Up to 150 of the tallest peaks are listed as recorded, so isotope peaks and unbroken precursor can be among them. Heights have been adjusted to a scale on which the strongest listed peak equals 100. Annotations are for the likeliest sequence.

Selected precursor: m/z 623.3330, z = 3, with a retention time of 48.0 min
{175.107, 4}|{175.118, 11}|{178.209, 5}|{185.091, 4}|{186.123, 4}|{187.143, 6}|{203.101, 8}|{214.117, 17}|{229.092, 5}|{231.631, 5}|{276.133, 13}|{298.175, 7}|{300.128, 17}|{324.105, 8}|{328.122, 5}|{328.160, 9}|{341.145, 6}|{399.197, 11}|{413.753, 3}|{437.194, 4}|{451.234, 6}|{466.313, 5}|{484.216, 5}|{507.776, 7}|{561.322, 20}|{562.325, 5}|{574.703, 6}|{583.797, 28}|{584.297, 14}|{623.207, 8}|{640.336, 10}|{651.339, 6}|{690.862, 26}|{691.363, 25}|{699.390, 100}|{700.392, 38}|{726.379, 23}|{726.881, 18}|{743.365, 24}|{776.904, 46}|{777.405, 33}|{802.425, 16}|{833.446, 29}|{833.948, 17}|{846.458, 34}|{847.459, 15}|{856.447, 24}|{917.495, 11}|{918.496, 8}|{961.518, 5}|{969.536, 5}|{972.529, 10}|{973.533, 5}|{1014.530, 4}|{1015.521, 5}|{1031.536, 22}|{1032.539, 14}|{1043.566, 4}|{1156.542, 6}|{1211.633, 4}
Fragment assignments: a2+ 175.107, y1+ 175.118, b2-H2O+ 185.091, b2+ 203.101, b3-H2O+ 298.175, y11++ 583.797, y11++ M+1 584.297, y12++ 640.336, y13++ 690.862, y13++ M+1 691.363, y14++ 726.379, y14++ M+1 726.881, y15++ 776.904, y15++ M+1 777.405, y16++ 833.446, y16++ M+1 833.948, b9+ 846.458, b9+ M+1 847.459
Peptide candidates:
1. TTITATLGSTFASIRGDR (prob. 90%)
Molecular formula: C79H134N24O28
Monoisotopic mass: 1866.9799 Da
Error: -1.5 ppm
Share of listed intensity explained: 42%
Cleavages seen: 8 of 17
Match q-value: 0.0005
Taxon: Mycolicibacterium smegmatis
Likely interfering peptide: VNNAFPQWLR (2+, m/z 622.83): b2+ 214.117, b3+ 328.160, b4+ 399.197, y5+ 699.390, y7+ 917.495, y8+ 1031.536

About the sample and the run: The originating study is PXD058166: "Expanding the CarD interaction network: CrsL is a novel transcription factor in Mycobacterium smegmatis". Origin (species): Mycolicibacterium smegmatis. Experimental condition: material: cells; genotype: CarD-FLAG; treatment: anhydrotetracycline induction; dose: 1 ng/mL anhydrotetracycline; time: stationary phase (24 h); medium: Middlebrook 7H9 with 0.2% glycerol and 0.05% Tween 80; extract: anti-FLAG immunoprecipitation eluate. Protease used: trypsin. Acquisition details: instrument Orbitrap Fusion Lumos, fragmentation HCD.